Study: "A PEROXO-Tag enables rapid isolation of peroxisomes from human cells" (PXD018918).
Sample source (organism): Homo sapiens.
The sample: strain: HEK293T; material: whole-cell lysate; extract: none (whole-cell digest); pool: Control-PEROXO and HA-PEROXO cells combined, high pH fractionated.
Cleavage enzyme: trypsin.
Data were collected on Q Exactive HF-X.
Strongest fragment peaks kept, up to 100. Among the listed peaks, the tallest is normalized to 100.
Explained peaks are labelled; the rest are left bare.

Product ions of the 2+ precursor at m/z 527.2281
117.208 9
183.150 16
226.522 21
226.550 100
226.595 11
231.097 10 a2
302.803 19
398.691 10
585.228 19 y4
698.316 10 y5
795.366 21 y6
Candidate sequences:
#1 EEPLC[Methylthio]NFR (confidence 0.90)
Formula: C44H68N12O14S2
Monoisotopic mass: 1052.4419 Da
Bond coverage: 3 of 7
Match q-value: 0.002
Neutral mass: 1052.442 Da
Order not fixed by the main ion series: C5-R8